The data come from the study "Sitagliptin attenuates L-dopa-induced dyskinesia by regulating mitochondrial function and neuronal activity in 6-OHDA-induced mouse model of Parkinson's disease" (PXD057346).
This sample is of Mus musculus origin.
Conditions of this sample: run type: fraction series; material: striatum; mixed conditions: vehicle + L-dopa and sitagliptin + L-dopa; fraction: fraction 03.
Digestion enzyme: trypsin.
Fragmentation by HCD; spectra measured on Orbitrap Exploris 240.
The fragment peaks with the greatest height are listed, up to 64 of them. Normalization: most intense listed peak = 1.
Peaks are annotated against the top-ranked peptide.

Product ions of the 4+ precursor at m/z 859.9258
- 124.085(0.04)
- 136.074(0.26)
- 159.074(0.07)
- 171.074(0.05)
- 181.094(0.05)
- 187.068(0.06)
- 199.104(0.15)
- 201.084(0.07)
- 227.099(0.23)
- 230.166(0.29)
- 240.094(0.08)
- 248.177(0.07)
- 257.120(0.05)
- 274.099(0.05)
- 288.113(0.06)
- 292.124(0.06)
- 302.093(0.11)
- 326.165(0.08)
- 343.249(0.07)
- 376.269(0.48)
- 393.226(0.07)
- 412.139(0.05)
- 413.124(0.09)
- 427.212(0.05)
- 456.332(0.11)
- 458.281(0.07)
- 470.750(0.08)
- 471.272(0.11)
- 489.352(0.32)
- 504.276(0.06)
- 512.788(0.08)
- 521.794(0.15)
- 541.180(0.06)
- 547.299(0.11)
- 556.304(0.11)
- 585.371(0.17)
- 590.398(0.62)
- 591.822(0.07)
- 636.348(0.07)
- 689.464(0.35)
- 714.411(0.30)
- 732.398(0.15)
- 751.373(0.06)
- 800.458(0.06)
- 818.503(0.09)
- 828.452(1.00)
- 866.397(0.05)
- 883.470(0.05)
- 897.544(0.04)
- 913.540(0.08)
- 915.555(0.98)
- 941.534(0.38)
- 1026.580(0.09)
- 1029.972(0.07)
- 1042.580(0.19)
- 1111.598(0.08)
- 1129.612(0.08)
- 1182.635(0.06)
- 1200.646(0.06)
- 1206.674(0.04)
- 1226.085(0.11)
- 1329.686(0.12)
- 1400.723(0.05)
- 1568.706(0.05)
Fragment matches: 136.074 = Imm-Y | 159.074 = int(SA) | 187.068 = int(GE) | 199.104 = int(PE-28) | 201.084 = int(AE) | 227.099 = int(PE) | 230.166 = whole tag | 257.120 = int(QQ) | 274.099 = int(SGE) | 288.113 = int(SAE) | 292.124 = int(YQ) | 302.093 = int(DGE) | 326.165 = int(PEV) | 343.249 = b1 | 376.269 = y1 | 427.212 = int(PEVT) | 456.332 = b2 | 458.281 = y6^2+ | 489.352 = y2 | 585.371 = b3 | 590.398 = y3 | 689.464 = y4 | 714.411 = b4 | 800.458 = a5 | 818.503 = y5 | 828.452 = b5 | 897.544 = y6-18 | 913.540 = a6 | 915.555 = y6 | 941.534 = b6 | 1026.580 = y7-17 | 1042.580 = b7 | 1111.598 = b8-18 | 1129.612 = b8 | 1182.635 = b9-18 | 1200.646 = b9 | 1206.674 = y8 | 1329.686 = b10 | 1400.723 = b11
Match: [TMT6plex]-ILEENITSAEASGEQQDGEYQPEVTLK[TMT6plex], 99%
Mods: a TMT 6/10/11-plex tag on the N-terminus and a TMT 6/10/11-plex tag on K27
Formula: C142[13C]8H240N34[15N]2O55
Monoisotopic mass: 3435.7299 Da
Error: -16.2 ppm
Measured neutral mass: 3435.674 Da